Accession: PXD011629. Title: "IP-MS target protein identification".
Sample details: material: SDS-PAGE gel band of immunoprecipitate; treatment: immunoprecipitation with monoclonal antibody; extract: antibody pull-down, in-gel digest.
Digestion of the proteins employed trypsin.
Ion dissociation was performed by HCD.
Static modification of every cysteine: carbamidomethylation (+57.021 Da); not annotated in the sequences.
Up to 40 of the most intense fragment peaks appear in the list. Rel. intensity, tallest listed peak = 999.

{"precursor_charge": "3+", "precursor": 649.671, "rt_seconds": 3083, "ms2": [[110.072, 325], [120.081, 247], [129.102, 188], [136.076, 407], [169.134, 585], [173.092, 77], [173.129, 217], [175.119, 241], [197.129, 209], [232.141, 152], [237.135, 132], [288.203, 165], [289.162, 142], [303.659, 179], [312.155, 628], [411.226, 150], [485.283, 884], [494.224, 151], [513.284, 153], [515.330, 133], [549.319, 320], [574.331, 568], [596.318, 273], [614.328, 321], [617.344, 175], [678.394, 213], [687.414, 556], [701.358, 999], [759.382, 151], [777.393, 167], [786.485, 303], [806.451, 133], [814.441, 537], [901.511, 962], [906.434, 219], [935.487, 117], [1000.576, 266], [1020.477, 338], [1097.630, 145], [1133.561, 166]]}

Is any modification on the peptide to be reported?
No modification to report.

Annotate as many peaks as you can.
110.072  immonium H
136.076  immonium Y
169.134  internal PV-28
175.119  y1
197.129  internal PV
232.141  y2
237.135  b2
289.162  y3
485.283  y5
513.284  b4
596.318  b5-18
614.328  b5
701.358  y7
759.382  b6-18
777.393  b6
814.441  y8
906.434  b7
1020.477  b8
1133.561  b9

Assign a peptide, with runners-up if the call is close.
- HVYLTYENLLSEPVGGR (99%)